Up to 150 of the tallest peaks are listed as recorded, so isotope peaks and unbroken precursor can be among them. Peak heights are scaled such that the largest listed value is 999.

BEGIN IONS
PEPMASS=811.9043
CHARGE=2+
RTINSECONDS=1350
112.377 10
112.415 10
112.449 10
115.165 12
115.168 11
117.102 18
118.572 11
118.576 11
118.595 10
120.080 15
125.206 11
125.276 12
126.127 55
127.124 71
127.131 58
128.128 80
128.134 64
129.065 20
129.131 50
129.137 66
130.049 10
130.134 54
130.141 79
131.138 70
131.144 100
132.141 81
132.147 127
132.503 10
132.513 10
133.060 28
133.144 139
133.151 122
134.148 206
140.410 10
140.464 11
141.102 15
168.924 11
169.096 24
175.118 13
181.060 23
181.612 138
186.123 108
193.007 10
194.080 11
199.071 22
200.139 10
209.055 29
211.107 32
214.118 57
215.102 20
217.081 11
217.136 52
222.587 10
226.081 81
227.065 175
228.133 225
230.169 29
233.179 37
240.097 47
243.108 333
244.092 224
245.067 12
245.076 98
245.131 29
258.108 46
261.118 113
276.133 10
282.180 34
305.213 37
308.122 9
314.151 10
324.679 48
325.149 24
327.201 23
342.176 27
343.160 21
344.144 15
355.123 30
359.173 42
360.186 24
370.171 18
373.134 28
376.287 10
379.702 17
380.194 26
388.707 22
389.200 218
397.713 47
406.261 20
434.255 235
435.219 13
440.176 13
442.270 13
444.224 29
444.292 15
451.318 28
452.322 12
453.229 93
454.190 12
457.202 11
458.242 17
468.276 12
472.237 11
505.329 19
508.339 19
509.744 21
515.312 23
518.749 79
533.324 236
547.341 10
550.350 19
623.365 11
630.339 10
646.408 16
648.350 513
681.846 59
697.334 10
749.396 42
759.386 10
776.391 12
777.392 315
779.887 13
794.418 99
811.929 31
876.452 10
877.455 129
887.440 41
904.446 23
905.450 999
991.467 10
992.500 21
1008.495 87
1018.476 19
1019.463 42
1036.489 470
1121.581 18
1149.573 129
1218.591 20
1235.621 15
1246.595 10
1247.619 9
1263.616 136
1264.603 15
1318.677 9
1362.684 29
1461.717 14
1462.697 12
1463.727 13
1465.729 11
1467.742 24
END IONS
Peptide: (tmtpro)-EVDEQMLNVQN, 0.99
Modifications: a TMTpro tag on the N-terminus | Formula: C61[13C]7H112N16[15N]2O25S | Calculated monoisotopic mass: 1621.7942 Da | Precursor error: -0.1 ppm | Share of listed intensity explained: 77% | Bonds covered: 9 of 10 | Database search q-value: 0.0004 | Termini: one end was not made by the enzyme
Fragment ions: 126.127 = reporter ion, 127.124 = reporter ion, 127.131 = reporter ion, 128.128 = reporter ion, 128.134 = reporter ion, 129.131 = reporter ion, 129.137 = reporter ion, 130.134 = reporter ion, 130.141 = reporter ion, 131.138 = reporter ion, 131.144 = reporter ion, 132.141 = reporter ion, 132.147 = reporter ion, 133.144 = reporter ion, 133.151 = reporter ion, 134.148 = reporter ion, 186.123 = internal-NV-CO, 200.139 = internal-LN-CO, 214.118 = internal-NV, 215.102 = internal-VD, 217.081 = internal-DE-CO, 217.136 = internal-ML-CO, 227.065 = internal-DE-H2O, 228.133 = internal-LN, 240.097 = internal-EQ-H2O, 243.108 = y(2)-H2O, 244.092 = y(2)-NH3, 245.076 = internal-DE, 245.131 = internal-ML, 258.108 = internal-EQ, 261.118 = y(2), 305.213 = whole tag, 327.201 = internal-LNV, 342.176 = y(3)-H2O, 343.160 = y(3)-NH3, 344.144 = internal-VDE, 355.123 = internal-DEQ-H2O, 359.173 = internal-MLN, 360.186 = y(3), 373.134 = internal-DEQ, 406.261 = a(1), 434.255 = b(1), 457.202 = y(4)-NH3, 458.242 = internal-MLNV, 505.329 = a(2), 515.312 = b(2)-H2O, 533.324 = b(2), 630.339 = b(3)-H2O, 648.350 = b(3), 749.396 = a(4), 759.386 = b(4)-H2O, 777.392 = b(4), 877.455 = a(5), 887.440 = b(5)-H2O, 905.450 = b(5), 1008.495 = a(6), 1018.476 = b(6)-H2O, 1019.463 = b(6)-NH3, 1036.489 = b(6), 1121.581 = a(7), 1149.573 = b(7), 1235.621 = a(8), 1246.595 = b(8)-NH3, 1263.616 = b(8), 1362.684 = b(9)

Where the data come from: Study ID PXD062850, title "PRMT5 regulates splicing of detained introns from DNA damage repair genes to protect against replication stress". The sample under study is from Homo sapiens. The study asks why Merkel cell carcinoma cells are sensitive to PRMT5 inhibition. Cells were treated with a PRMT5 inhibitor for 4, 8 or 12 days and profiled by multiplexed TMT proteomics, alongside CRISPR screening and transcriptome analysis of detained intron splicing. Recorded for this sample: material: Merkel cell carcinoma cells. Proteins were digested with trypsin. The instrument in this experiment was Orbitrap Eclipse; ions were fragmented by HCD.